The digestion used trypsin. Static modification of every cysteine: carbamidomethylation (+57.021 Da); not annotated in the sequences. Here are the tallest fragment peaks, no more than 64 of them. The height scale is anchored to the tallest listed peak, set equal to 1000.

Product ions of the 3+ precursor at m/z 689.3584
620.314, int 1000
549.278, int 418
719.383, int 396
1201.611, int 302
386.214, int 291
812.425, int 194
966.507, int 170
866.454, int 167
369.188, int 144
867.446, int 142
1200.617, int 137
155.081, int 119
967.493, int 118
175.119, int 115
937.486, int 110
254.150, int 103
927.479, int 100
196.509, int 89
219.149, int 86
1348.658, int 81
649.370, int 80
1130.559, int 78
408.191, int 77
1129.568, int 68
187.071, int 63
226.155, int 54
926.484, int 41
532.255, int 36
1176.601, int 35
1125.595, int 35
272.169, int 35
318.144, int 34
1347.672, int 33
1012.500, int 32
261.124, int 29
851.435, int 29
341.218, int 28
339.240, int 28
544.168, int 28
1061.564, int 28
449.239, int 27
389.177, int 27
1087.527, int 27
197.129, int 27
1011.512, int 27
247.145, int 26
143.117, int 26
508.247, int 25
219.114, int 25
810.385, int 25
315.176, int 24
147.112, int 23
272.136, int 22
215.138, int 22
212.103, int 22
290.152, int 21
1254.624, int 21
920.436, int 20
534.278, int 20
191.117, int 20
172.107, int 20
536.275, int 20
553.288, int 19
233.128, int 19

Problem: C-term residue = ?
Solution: Arginine, R.

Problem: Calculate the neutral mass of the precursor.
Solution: (m/z − 1.00728) × 3 = 2065.053 Da.

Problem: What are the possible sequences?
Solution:
1. KPYFIYPGYAFVAYPNR (confidence 99%)

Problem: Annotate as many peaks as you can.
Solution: internal PG = 155.08; y1+ = 175.12; internal AF-CO = 191.12; internal PN = 212.10; internal AF = 219.11; internal FV-CO = 219.15; b2+ = 226.16; internal PY-CO = 233.13; internal FV = 247.15; internal PY = 261.12; y2-NH3+ = 272.14; internal YPG = 318.14; y3-NH3+ = 369.19; y3+ = 386.21; internal PYF = 408.19; y4-NH3+ = 532.26; y4+ = 549.28; y5+ = 620.31; b5+ = 649.37; y6+ = 719.38; y7+ = 866.45; y8+ = 937.49; b8+ = 966.51; b9+ = 1129.57; b10+ = 1200.62; y11+ = 1254.62; b11+ = 1347.67